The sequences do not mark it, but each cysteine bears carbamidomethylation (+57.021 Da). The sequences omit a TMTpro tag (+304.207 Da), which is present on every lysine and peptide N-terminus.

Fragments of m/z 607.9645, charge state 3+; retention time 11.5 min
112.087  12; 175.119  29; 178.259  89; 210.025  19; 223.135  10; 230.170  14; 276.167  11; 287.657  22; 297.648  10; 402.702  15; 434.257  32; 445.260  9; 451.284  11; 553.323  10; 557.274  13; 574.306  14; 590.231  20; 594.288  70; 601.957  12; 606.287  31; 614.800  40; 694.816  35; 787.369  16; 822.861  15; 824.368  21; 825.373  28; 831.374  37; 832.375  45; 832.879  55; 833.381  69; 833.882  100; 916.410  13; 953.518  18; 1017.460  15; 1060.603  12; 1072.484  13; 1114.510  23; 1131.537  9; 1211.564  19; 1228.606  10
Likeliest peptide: ECPPTETEERNR
ID confidence: near certain, 99%
Modifications: only the fixed ones
Formula: C67[13C]7H121N21[15N]2O28S
Calculated monoisotopic mass: 1820.8648 Da
Error: +3.8 ppm
Intensity explained: 42%
Residues whose order the peaks leave open: P4-E6, T7-E8, R10-N11
Peak assignments: 112.087 [R-17 immonium] | 175.119 [y1] | 223.135 [y3^2] | 287.657 [y4^2] | 402.702 [y6^2] | 434.257 [b1] | 445.260 [y3] | 557.274 [y4-17] | 574.306 [y4] | 594.288 [b2] | 601.957 [p-18^3] | 606.287 [y10-17^2] | 614.800 [y10^2] | 694.816 [y11^2] | 787.369 [y6-17] | 916.410 [y7-17] | 1017.460 [y8-17] | 1114.510 [y9-17] | 1131.537 [y9] | 1211.564 [y10-17]

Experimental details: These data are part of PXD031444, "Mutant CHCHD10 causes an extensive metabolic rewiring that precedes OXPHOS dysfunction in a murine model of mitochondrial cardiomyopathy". Organism: Mus musculus. Protein cleavage by trypsin. Which instrument and fragmentation? Orbitrap Fusion Lumos and HCD.